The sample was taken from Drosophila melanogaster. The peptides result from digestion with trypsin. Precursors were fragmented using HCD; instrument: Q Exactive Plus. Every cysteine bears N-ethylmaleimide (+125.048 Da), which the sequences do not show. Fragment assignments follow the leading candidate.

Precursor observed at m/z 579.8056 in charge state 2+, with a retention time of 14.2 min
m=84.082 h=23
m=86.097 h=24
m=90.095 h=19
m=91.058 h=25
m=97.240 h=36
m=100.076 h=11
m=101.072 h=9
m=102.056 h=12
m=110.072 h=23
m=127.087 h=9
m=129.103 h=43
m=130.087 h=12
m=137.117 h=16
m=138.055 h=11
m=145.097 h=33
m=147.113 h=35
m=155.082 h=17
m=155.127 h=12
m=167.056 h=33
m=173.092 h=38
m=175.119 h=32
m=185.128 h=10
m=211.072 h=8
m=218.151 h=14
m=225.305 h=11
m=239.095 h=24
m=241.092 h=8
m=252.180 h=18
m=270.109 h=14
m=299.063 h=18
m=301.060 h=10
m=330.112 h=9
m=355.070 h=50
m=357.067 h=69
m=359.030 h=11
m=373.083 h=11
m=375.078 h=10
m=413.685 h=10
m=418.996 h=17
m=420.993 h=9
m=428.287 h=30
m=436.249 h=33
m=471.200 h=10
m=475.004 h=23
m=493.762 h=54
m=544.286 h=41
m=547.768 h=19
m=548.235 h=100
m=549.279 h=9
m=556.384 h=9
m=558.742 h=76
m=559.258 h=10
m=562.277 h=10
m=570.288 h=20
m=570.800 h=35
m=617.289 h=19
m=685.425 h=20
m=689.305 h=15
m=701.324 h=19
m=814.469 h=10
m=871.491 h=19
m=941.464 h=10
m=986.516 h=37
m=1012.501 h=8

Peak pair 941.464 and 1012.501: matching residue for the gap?
Observed difference: 71.037. Matching residue: alanine (A). Residue mass: 71.037.

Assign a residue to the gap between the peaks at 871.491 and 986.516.
The difference is 115.025, which corresponds to asparagine (N) with deamidation, residue mass 115.027.

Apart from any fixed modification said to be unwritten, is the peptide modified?
Yes; deamidation on N3.

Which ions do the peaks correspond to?
imm K-NH3 = 84.082, imm L/I = 86.097, imm E = 102.056, y1-H2O = 129.103, y1-NH3 = 130.087, a2 = 145.097, y1 = 147.113, b2-H2O = 155.082, b2 = 173.092, y2 = 218.151, b3-H2O = 270.109, y4 = 428.287, y8(2+) = 436.249, y9(2+) = 493.762, y10(2+) = 544.286, y5 = 556.384, precursor-H2O(2+) = 570.800, y6 = 685.425, y7 = 814.469, y8 = 871.491, b9 = 941.464, y9 = 986.516, b10 = 1012.501

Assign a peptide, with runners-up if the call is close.
ATN(deam)GEEKPLAK
Posterior probability: 0.99

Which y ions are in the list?
y1, y2, y4, y5, y6, y7, y8, y9 and y10.

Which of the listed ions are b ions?
b2, b9 and b10.